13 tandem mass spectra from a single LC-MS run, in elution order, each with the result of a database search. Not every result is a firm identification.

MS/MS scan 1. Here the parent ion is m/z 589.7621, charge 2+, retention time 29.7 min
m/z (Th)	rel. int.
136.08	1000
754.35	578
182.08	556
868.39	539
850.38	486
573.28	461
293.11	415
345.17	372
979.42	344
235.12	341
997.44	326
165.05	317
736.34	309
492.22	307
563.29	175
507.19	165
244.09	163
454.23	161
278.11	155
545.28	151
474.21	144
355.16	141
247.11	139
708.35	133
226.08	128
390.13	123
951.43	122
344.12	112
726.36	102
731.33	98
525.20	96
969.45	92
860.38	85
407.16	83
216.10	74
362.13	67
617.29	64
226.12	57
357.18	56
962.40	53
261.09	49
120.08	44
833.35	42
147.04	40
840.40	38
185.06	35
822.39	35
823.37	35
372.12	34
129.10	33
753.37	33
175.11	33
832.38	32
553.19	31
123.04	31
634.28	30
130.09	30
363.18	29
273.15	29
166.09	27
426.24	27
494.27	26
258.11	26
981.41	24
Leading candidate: HPQEVYNEY - 99%
Mods: none
Precursor error: +4.8 ppm
Bond coverage: 6 of 8
Labelled peaks: {"Imm-Y": 136.08, "y1+": 182.08, "internal-NE-CO": 216.10, "internal-NE-H2O": 226.08, "internal-PQ": 226.12, "b2+": 235.12, "internal-NE": 244.09, "internal-QE": 258.11, "internal-YN": 278.11, "y2-H2O+": 293.11, "b3-H2O+": 345.17, "internal-PQE": 355.16, "internal-QEV": 357.18, "b3+": 363.18, "y3-H2O+": 407.16, "internal-PQEV": 454.23, "b4-H2O+": 474.21, "b4+": 492.22, "b5-H2O+": 573.28, "internal-PQEVY": 617.29, "a6+": 726.36, "internal-PQEVYN": 731.33, "b6-H2O+": 736.34, "b6+": 754.35, "a7+": 840.40, "b7-H2O+": 850.38, "b7+": 868.39, "b8-H2O+": 979.42, "b8+": 997.44}

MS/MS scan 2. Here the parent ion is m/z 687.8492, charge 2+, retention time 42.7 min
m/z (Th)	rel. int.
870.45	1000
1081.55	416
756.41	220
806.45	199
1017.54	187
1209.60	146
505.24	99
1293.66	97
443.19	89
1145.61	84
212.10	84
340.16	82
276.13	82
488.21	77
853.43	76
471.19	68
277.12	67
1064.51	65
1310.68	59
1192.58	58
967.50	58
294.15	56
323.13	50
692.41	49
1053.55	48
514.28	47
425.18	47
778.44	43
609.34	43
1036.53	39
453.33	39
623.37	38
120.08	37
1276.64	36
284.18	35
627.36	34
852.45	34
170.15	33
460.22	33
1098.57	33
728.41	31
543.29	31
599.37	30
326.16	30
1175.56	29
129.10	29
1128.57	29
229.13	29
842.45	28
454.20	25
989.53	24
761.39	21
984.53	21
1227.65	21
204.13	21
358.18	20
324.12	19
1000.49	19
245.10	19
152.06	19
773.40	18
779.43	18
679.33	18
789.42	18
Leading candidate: M[Oxidation]PIRIENPNQF - 99%
Mods: oxidation on M1
Precursor error: +5.6 ppm
Bond coverage: 10 of 10
Labelled peaks: {"Imm-F": 120.08, "internal-NP": 212.10, "b2+": 245.10, "y2-H2O+": 276.13, "y2-NH3+": 277.12, "y2+": 294.15, "internal-PNQ": 340.16, "b3+": 358.18, "internal-NPNQ": 454.20, "y4-NH3+": 488.21, "y4+": 505.24, "b4+": 514.28, "a5+": 599.37, "b5+": 627.36, "precursor-NH3++": 679.33, "b6-CH4SO+": 692.41, "a6+": 728.41, "b6+": 756.41, "b7-CH4SO+": 806.45, "a7+": 842.45, "b7-H2O+": 852.45, "b7-NH3+": 853.43, "b7+": 870.45, "b8+": 967.50, "y8-NH3+": 1000.49, "b9-CH4SO+": 1017.54, "a9+": 1053.55, "b9-NH3+": 1064.51, "b9+": 1081.55, "b10-CH4SO+": 1145.61, "b10-NH3+": 1192.58, "b10+": 1209.60, "y10+": 1227.65}

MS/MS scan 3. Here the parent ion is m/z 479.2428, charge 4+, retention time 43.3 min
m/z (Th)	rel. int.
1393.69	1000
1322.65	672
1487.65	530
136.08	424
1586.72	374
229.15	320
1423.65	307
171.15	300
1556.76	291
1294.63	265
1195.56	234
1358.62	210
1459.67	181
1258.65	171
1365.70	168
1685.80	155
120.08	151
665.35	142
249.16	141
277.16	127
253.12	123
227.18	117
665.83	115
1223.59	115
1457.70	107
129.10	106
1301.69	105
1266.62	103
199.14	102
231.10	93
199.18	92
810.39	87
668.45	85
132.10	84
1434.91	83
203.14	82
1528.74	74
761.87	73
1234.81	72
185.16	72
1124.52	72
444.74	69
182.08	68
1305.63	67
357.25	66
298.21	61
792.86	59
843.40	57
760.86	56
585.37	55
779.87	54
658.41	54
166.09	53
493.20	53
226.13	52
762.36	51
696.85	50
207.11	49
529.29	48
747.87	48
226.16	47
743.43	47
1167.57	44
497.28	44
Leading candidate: VVEFRHM[Oxidation]RNHAYEPL - 99%
Mods: oxidation on M7
Precursor error: +2.8 ppm
Bond coverage: 7 of 14
Labelled peaks: {"Imm-F": 120.08, "y1+": 132.10, "Imm-Y": 136.08, "a2+": 171.15, "b2+": 199.14, "y2+": 229.15, "y7+": 843.40, "b10-CH4SO+": 1258.65, "b10-NH3+": 1305.63, "b10+": 1322.65, "a11+": 1365.70, "b11+": 1393.69, "b12+": 1556.76, "b13+": 1685.80}

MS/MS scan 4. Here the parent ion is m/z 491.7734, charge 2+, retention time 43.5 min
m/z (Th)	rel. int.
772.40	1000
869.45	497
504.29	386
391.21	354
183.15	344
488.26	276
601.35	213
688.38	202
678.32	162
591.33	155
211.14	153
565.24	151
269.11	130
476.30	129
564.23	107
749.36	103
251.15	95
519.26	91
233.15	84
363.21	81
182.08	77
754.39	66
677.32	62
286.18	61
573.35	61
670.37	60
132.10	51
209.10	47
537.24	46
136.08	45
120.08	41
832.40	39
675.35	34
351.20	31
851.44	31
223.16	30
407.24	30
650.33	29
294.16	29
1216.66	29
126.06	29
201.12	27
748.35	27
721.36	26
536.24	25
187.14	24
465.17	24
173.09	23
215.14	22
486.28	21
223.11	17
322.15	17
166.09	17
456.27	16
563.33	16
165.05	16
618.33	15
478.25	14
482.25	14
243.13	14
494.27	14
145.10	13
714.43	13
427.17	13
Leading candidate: LPPGVHISY - 99%
Mods: none
Precursor error: +3.9 ppm
Bond coverage: 7 of 8
Labelled peaks: {"Imm-Y": 136.08, "y1+": 182.08, "a2+": 183.15, "internal-IS": 201.12, "b2+": 211.14, "internal-HI-CO": 223.16, "internal-HI": 251.15, "y2+": 269.11, "internal-GVH": 294.16, "internal-PPGV": 351.20, "internal-PGVH": 391.21, "internal-GVHI": 407.24, "internal-PPGVH": 488.26, "internal-PGVHI": 504.29, "y4+": 519.26, "a6+": 573.35, "internal-PGVHIS": 591.33, "b6+": 601.35, "y6+": 675.35, "b7+": 714.43, "y7-H2O+": 754.39, "y7+": 772.40, "y8-H2O+": 851.44, "y8+": 869.45}

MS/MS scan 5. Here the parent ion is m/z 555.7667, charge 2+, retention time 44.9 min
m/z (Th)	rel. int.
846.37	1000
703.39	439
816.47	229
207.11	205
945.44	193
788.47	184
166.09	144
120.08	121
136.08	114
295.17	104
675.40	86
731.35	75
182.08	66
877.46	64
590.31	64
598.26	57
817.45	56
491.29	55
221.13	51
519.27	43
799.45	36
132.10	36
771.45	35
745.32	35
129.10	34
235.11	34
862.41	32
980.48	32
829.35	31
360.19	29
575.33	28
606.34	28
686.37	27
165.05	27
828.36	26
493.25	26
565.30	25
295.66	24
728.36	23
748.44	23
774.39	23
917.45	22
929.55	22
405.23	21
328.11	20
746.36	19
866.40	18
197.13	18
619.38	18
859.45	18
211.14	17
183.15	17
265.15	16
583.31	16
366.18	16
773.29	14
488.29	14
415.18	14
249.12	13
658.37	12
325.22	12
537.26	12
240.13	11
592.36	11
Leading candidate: TFRNPDDVF - 99%
Mods: none
Precursor error: +4.2 ppm
Bond coverage: 6 of 8
Labelled peaks: {"y1+": 166.09, "a2+": 221.13, "b2+": 249.12, "y2+": 265.15, "internal-PDD": 328.11, "b6++": 366.18, "b3+": 405.23, "b4+": 519.27, "b6+": 731.35, "b7-H2O+": 828.36, "b7-NH3+": 829.35, "b7+": 846.37, "y7+": 862.41, "a8+": 917.45, "b8+": 945.44}
Likely interfering peptide: LPINHQIIY (2+, m/z 555.82): y1+ 182.08, b2+ 211.14, y2+ 295.17, b5+ 575.33, b6+ 703.39, b7+ 816.47, b8+ 929.55

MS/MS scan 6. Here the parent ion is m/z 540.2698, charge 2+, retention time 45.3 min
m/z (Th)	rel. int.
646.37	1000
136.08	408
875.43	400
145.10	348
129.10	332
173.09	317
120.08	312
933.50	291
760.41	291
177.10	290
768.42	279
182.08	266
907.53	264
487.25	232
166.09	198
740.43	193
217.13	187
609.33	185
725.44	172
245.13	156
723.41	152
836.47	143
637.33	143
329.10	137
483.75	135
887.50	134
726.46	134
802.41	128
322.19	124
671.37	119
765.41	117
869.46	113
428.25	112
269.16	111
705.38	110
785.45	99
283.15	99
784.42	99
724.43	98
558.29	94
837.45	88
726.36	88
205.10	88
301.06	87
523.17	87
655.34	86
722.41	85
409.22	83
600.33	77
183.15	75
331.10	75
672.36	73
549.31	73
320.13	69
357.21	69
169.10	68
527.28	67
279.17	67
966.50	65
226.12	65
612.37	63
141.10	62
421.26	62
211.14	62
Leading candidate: GFDNPQVRF - 99%
Mods: none
Precursor error: +5.0 ppm
Bond coverage: 7 of 8
Labelled peaks: {"y1+": 166.09, "a2+": 177.10, "b2+": 205.10, "b3+": 320.13, "y2+": 322.19, "y3+": 421.26, "y4+": 549.31, "y5+": 646.37, "y6+": 760.41, "y7+": 875.43}

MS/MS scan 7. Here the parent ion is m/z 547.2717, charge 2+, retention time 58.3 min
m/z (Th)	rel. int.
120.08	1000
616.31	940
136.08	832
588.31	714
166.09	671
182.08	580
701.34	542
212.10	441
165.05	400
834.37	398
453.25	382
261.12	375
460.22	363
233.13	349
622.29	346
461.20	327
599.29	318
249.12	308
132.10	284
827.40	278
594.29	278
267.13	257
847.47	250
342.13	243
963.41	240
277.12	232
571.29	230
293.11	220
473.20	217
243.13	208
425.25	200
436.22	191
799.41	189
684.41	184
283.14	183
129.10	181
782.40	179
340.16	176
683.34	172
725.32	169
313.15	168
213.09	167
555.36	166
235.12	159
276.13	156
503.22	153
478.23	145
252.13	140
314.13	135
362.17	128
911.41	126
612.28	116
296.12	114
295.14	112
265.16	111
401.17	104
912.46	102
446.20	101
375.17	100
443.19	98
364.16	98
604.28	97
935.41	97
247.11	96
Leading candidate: YPNAGLPNTF - 99%
Mods: none
Precursor error: +4.4 ppm
Bond coverage: 7 of 9
Labelled peaks: {"Imm-F": 120.08, "Imm-Y": 136.08, "y1+": 166.09, "internal-PN": 212.10, "a2+": 233.13, "y2-H2O+": 249.12, "b2+": 261.12, "y2+": 267.13, "internal-PNA": 283.14, "internal-PNT-H2O": 295.14, "internal-PNT": 313.15, "internal-PNAG": 340.16, "b3+": 375.17, "b4+": 446.20, "internal-PNAGL": 453.25, "y4-H2O+": 460.22, "y4-NH3+": 461.20, "y4+": 478.23, "b5+": 503.22, "a6+": 588.31, "b6-NH3+": 599.29, "b6+": 616.31, "a8+": 799.41, "b8+": 827.40, "b9-NH3+": 911.41, "y9-H2O+": 912.46}

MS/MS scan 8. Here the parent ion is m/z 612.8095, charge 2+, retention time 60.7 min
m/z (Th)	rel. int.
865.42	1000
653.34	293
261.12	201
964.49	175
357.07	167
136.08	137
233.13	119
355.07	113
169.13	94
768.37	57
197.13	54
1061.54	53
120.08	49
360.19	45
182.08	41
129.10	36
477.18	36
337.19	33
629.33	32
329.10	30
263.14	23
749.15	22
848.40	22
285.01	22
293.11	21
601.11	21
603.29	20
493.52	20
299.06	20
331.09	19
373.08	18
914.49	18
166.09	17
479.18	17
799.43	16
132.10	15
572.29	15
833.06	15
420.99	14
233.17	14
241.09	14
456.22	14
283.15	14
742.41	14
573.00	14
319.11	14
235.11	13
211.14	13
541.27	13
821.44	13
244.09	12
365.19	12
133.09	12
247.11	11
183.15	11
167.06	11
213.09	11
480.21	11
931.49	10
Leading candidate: YPVPDSRFPF - 99%
Mods: none
Precursor error: +5.7 ppm
Bond coverage: 7 of 9
Labelled peaks: {"Imm-Y": 136.08, "y1+": 166.09, "internal-PV-CO": 169.13, "internal-PV": 197.13, "internal-PD": 213.09, "a2+": 233.13, "b2+": 261.12, "y2+": 263.14, "b3+": 360.19, "internal-PDSR": 456.22, "y5+": 653.34, "y6+": 768.37, "y7-NH3+": 848.40, "y7+": 865.42, "y8+": 964.49, "y9+": 1061.54}

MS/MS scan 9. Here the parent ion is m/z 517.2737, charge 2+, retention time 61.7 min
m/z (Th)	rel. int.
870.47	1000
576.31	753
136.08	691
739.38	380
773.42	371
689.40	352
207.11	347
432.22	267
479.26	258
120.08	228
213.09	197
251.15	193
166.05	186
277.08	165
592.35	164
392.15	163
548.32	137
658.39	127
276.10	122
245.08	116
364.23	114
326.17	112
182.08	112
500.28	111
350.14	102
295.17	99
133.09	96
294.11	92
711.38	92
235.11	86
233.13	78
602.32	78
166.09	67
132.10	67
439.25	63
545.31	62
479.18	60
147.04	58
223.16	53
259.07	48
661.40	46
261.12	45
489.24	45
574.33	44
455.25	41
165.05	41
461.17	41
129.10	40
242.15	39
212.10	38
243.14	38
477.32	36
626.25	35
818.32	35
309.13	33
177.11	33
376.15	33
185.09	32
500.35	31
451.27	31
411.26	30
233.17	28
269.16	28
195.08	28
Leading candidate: YPDLLHLY - 55%; else YPDLIHIY - 40%
Labelled peaks for the first candidate: {"Imm-Y": 136.08, "y1+": 182.08, "a2+": 233.13, "b2+": 261.12, "y2+": 295.17, "internal-PDL": 326.17, "internal-LLH": 364.23, "b3+": 376.15, "y3+": 432.22, "internal-PDLL": 439.25, "internal-LLHL": 477.32, "internal-DLLH": 479.26, "b4+": 489.24, "y4+": 545.31, "internal-PDLLH": 576.31, "b5+": 602.32, "y5+": 658.39, "internal-PDLLHL": 689.40, "a6+": 711.38, "b6+": 739.38, "y6+": 773.42, "y7+": 870.47}

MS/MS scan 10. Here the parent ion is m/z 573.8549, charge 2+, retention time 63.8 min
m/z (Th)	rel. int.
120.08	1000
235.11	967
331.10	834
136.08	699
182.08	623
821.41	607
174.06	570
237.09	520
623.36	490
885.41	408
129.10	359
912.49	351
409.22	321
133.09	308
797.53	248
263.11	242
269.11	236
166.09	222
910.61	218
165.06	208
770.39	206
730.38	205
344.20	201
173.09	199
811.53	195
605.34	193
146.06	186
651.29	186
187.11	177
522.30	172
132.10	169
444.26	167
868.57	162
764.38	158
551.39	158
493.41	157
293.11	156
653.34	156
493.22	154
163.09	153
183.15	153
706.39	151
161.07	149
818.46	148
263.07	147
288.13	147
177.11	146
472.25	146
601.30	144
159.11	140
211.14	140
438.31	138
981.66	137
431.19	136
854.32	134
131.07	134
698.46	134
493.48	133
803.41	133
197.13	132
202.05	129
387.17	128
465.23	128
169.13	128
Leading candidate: LPVKLIFVAM[Oxidation] - 99%
Mods: oxidation on M10
Precursor error: +6.1 ppm
Bond coverage: 6 of 9
Labelled peaks: {"Imm-F": 120.08, "y2-CH4SO+": 173.09, "a2+": 183.15, "b2+": 211.14, "y2+": 237.09, "b4+": 438.31, "b5+": 551.39, "b7+": 811.53, "b8+": 910.61, "b9+": 981.66}
Likely interfering peptide: DFDM[Oxidation]TLSRF (2+, m/z 574.26): y1+ 166.09, b2+ 263.11, y3+ 409.22, y4+ 522.30, y6+ 770.39, y7+ 885.41

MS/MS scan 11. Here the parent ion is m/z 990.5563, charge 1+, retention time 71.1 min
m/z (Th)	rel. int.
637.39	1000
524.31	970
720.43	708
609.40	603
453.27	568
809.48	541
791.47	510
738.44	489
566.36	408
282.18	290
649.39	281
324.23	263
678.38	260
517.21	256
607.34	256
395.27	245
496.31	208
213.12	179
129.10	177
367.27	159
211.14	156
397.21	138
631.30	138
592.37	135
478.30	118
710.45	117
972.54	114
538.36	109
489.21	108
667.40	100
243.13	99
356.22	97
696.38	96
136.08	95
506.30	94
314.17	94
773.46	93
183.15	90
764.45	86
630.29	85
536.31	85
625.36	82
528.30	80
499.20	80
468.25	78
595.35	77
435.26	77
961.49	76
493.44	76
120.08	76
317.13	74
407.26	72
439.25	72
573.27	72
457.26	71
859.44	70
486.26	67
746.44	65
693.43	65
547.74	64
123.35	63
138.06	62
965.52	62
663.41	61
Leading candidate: APLLELTAY - 99%
Mods: none
Precursor error: +5.7 ppm
Bond coverage: 6 of 8
Labelled peaks: {"Imm-Y": 136.08, "internal-PL-CO": 183.15, "internal-PL": 211.14, "internal-LE": 243.13, "b3+": 282.18, "internal-PLL": 324.23, "internal-LLE": 356.22, "a4+": 367.27, "b4+": 395.27, "internal-PLLE": 453.27, "internal-LELT": 457.26, "a5+": 496.31, "b5-H2O+": 506.30, "b5+": 524.31, "internal-PLLEL": 566.36, "a6+": 609.40, "b6+": 637.39, "internal-PLLELT": 667.40, "a7+": 710.45, "b7-H2O+": 720.43, "b7+": 738.44, "b8-H2O+": 791.47, "b8+": 809.48, "precursor-H2O+": 972.54}

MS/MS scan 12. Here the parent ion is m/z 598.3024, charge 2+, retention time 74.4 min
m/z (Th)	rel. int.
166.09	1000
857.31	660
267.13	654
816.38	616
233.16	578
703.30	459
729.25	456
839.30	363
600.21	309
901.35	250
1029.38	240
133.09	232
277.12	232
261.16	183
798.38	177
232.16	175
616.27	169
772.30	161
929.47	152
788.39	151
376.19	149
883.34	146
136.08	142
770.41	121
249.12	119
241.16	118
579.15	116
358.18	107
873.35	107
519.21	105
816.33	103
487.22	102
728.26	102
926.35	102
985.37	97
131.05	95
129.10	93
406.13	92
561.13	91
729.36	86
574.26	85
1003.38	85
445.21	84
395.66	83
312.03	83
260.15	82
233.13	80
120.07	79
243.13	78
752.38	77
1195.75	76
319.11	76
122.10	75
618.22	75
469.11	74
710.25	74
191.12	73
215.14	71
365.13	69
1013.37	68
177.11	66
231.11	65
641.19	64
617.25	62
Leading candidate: SPIM[Oxidation]EELITF - 99%
Mods: oxidation on M4
Precursor error: +5.0 ppm
Bond coverage: 6 of 9
Labelled peaks: {"y1+": 166.09, "y2-H2O+": 249.12, "y2+": 267.13, "internal-PIM[Oxidation]": 358.18, "internal-M[Oxidation]EE": 406.13, "b4+": 445.21, "internal-PIM[Oxidation]E": 487.22, "internal-IM[Oxidation]EE": 519.21, "b5+": 574.26, "internal-PIM[Oxidation]EE": 616.27, "b6+": 703.30, "a7+": 788.39, "b7+": 816.38, "b8+": 929.47}

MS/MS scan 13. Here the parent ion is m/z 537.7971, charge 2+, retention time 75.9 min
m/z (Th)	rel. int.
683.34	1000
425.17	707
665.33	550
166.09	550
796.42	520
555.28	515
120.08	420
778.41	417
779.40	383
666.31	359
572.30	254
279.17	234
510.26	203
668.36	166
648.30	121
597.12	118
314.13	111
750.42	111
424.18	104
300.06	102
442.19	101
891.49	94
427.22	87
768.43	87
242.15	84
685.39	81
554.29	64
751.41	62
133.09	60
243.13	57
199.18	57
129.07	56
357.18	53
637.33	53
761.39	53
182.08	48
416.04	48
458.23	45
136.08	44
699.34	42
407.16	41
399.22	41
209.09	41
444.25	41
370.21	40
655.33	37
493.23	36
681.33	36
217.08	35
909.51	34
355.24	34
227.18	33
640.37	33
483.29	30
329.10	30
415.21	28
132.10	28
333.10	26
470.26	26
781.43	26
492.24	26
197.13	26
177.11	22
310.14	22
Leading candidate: QPTDLQLLF - 99%
Mods: none
Precursor error: +3.7 ppm
Bond coverage: 5 of 8
Labelled peaks: {"y1+": 166.09, "internal-LL-CO": 199.18, "b2-NH3+": 209.09, "internal-TD": 217.08, "internal-LL": 227.18, "internal-LQ": 242.15, "y2+": 279.17, "b3-NH3+": 310.14, "internal-PTD": 314.13, "internal-LQL": 355.24, "internal-DLQ": 357.18, "b4-H2O+": 424.18, "b4-NH3+": 425.17, "internal-PTDL": 427.22, "b4+": 442.19, "internal-TDLQ": 458.23, "internal-DLQL": 470.26, "b5+": 555.28, "b6-H2O+": 665.33, "b6-NH3+": 666.31, "internal-PTDLQL": 668.36, "b6+": 683.34, "a7+": 768.43, "b7-H2O+": 778.41, "b7-NH3+": 779.40, "b7+": 796.42, "b8-H2O+": 891.49, "b8+": 909.51}

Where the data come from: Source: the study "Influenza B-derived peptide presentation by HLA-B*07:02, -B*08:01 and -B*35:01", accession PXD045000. The sample derives from Homo sapiens. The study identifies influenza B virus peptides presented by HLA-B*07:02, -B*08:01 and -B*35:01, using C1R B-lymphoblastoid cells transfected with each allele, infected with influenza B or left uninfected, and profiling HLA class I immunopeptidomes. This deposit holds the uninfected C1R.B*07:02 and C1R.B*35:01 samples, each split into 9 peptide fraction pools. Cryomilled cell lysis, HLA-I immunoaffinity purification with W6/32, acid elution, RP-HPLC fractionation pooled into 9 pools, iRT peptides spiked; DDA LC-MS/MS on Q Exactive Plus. Sample details: strain: C1R.B*35:01; material: B-lymphoblastoid cells; genotype: transfected with HLA-B*35:01; treatment: uninfected; extract: HLA class I peptides immunopurified with W6/32 antibody; fraction: pool 9. Undigested sample; no protease applied.